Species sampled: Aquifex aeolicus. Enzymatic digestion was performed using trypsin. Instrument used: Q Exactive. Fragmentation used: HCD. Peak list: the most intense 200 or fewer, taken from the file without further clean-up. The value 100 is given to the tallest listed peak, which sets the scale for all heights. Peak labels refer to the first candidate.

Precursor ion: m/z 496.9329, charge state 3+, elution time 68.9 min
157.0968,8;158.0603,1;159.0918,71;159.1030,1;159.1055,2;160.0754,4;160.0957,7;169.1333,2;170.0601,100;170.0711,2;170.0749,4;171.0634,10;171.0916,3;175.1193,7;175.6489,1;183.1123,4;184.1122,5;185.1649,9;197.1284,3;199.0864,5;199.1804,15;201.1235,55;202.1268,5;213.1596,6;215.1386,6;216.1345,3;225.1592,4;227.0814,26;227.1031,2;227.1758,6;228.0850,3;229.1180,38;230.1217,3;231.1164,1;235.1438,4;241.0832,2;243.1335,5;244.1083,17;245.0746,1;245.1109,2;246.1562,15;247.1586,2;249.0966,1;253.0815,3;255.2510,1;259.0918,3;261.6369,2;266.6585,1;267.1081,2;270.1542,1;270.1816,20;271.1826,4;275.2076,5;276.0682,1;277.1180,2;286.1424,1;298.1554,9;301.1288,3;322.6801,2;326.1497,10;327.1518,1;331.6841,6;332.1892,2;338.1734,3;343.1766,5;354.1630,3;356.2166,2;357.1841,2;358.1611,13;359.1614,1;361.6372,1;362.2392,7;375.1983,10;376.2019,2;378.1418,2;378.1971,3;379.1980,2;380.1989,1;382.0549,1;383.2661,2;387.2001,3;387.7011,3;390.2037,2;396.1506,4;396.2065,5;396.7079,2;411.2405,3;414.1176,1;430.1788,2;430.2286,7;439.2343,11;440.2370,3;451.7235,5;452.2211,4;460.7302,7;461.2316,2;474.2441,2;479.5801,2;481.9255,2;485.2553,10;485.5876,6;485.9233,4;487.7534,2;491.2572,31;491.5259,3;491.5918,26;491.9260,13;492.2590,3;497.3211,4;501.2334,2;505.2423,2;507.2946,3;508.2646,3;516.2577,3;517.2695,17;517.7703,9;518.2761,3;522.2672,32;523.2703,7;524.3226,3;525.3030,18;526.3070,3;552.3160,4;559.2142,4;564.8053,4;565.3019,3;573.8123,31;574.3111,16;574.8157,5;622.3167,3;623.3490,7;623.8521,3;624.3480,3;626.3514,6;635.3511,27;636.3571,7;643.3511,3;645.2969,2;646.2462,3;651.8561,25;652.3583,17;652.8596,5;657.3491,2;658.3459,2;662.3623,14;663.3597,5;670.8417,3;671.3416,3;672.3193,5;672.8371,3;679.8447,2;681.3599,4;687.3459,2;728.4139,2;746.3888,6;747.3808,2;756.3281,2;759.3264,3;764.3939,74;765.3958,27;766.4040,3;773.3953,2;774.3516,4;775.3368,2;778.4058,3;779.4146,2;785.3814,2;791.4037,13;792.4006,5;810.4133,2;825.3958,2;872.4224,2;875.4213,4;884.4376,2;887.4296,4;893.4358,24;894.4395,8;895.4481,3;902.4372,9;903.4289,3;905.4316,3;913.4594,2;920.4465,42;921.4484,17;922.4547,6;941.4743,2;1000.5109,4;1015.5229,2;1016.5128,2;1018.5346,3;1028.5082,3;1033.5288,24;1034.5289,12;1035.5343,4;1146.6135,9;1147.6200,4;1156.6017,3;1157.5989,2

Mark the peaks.
275.2076  y2 +KK
362.2392  y3 +S
525.3030  y4 +Y
662.3623  y5 +H
331.6841  y5 2+
791.4037  y6 +E
396.2065  y6 2+
920.4465  y7 +E
460.7302  y7 2+
1033.5288  y8 +I
517.2695  y8 2+
1146.6135  y9 +L
573.8123  y9 2+
623.3490  y10 2+ +V
651.8561  y11 2+ +G
244.1083  b2 +WG
343.1766  b3 +V
507.2946  y4-H2O
322.6801  y5-H2O 2+
773.3953  y6-H2O
387.2001  y6-H2O 2+
902.4372  y7-H2O
903.4289  y7-NH3
451.7235  y7-H2O 2+
1015.5229  y8-H2O
1016.5128  y8-NH3
508.2646  y8-H2O 2+
564.8053  y9-H2O 2+
491.2572  p-NH3 3+
270.1816  int. GVL
356.2166  int. LIE
378.1418  int. EEH-H2O
379.1980  int. YSK
383.2661  int. GVLI
396.1506  int. EEH
516.2577  int. HYSK
559.2142  int. EEHY
159.0918  imm(W)
245.1109  b2 13C
271.1826  int. GVL 13C
332.1892  y5 2+ 13C
387.7011  y6-H2O 2+ 13C
396.7079  y6 2+ 13C
452.2211  y7-H2O 2+ 13C
461.2316  y7 2+ 13C
491.5918  p-NH3 3+ 13C
491.9260  p-NH3 3+ 13C2
492.2590  p-NH3 3+ 13C3
517.7703  y8 2+ 13C
518.2761  y8 2+ 13C2
526.3070  y4 13C
565.3019  y9-H2O 2+ 13C
574.3111  y9 2+ 13C
574.8157  y9 2+ 13C2
623.8521  y10 2+ 13C
624.3480  y10 2+ 13C2
652.3583  y11 2+ 13C
652.8596  y11 2+ 13C2
663.3597  y5 13C
792.4006  y6 13C
921.4484  y7 13C
922.4547  y7 13C2
1034.5289  y8 13C
1035.5343  y8 13C2
1147.6200  y9 13C

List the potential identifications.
{"WGVLIEEHYSKK": "99%"}

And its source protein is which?
Phosphoenolpyruvate synthase (ppsA, O67899), residues 304 to 315.

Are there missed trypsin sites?
1, on the C-terminal side of K11.

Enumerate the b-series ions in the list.
b2 and b3.